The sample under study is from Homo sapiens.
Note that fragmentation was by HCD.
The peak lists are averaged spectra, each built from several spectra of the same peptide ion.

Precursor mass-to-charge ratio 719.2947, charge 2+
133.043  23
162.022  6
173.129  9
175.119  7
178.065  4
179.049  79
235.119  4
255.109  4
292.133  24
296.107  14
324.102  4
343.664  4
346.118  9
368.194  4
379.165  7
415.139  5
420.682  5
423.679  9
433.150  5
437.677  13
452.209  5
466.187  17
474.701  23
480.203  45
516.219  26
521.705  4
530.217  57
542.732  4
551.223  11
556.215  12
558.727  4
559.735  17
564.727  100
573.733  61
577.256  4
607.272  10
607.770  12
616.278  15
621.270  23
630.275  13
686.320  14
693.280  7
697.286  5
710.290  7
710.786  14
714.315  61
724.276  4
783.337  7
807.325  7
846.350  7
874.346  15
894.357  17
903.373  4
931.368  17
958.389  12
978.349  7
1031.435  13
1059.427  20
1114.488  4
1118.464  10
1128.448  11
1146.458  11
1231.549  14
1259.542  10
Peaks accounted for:
179.049	y1 +C[+57.0215]
292.133	y2 +L
379.165	y3 +S
724.276	y6 +C[+57.0215]GQ
958.389	y8 +PH
1114.488	y9 +R
324.102	b2 +C[+57.0215]Y
480.203	b3 +R
577.256	b4 +P
714.315	b5 +H
874.346	b6 +C[+57.0215]
437.677	b6(2+)
931.368	b7 +G
466.187	b7(2+)
1059.427	b8 +Q
530.217	b8(2+)
1146.458	b9 +S
573.733	b9(2+)
1259.542	b10 +L
630.275	b10(2+)
697.286	b5-17
521.705	b8-17(2+)
1128.448	b9-18
564.727	b9-18(2+)
621.270	b10-18(2+)
133.043	a1
296.107	a2
452.209	a3
686.320	a5
846.350	a6
903.373	a7
1031.435	a8
1118.464	a9
1231.549	a10
710.290	precursor-18(2+)
710.786	precursor-17(2+)
235.119	internal PH
346.118	internal C[+57.0215]GQ
433.150	internal C[+57.0215]GQS
Candidate sequences:
  C[+57.0215]YRPHC[+57.0215]GQSLC[+57.0215], near certain
Theoretical neutral mass: 1436.5748 Da; Protein match: Keratin-associated protein 4-4 (KRTAP4-4, Q9BYR3); Position in protein: 155-165; Species: Homo sapiens